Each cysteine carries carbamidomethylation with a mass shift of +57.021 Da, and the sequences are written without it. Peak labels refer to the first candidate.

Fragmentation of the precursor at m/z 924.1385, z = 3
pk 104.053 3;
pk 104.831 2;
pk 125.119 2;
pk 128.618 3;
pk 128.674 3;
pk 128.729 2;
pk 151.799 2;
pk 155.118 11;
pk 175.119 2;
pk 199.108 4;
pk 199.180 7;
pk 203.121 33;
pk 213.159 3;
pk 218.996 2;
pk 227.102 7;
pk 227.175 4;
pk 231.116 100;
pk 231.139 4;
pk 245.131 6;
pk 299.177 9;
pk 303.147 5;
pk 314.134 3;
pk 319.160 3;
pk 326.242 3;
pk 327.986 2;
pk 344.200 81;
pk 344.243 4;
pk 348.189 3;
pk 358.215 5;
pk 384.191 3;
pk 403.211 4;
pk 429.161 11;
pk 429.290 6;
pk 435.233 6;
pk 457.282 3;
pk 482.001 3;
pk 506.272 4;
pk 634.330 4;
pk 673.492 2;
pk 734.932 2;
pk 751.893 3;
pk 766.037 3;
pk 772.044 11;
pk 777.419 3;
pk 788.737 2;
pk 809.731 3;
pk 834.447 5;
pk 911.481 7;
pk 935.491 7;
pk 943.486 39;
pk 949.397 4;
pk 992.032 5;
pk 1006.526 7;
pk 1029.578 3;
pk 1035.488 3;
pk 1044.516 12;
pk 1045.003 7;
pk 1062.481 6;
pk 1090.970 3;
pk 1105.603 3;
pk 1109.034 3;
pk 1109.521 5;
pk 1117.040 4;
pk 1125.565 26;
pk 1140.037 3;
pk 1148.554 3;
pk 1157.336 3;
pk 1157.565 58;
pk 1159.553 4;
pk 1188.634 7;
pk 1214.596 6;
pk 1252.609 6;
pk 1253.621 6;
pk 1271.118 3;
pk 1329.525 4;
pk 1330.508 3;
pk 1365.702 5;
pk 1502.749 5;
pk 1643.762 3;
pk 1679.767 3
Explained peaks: 104.053 imm M, 175.119 y1, 199.108 int. PE-CO, 199.180 int. LL-CO, 203.121 a2, 227.102 int. PE, 227.175 int. LL, 231.116 b2, 245.131 y4-NH3 2+, 314.134 int. PES, 344.200 b3, 358.215 int. MLL, 384.191 int. PNAT, 429.161 int. PESD, 429.290 a4, 435.233 y3, 457.282 b4, 506.272 y4, 634.330 int. PNATHI, 751.893 y14 2+, 777.419 y7, 834.447 y8, 911.481 y18-CH4SO 2+, 935.491 y9, 943.486 y18 2+, 1006.526 y10, 1035.488 y20-H2O 2+, 1044.516 y20 2+, 1105.603 y11, 1109.034 y21 2+, 1125.565 y22-CH4SO 2+, 1148.554 y22-H2O 2+, 1157.565 y22 2+, 1188.634 y12-CH4SO, 1365.702 y13, 1502.749 y14
Peptide call: VMLLPESDPNATHIM(ox)VATGTGIAPYR
Match confidence: 99%
Molecular formula: C121H196N32O38S2; Calculated monoisotopic mass: 2769.3830 Da; Intensity explained: 74%; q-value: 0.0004; Organism: Physcomitrium patens; Order not shown by the fragments: V1-M2, S7-D8, P9-T12, I14-M15, T20-I22, P24-Y25

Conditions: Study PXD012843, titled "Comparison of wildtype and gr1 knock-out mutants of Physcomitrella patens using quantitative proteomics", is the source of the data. The sample was prepared from Physcomitrium patens. The sample: material: protonema; treatment: low light; mixed genotypes: wild type background (plastid roGFP2 sensor line) and gr1 knockout. Cleaved with trypsin. These are HCD spectra acquired on Q Exactive.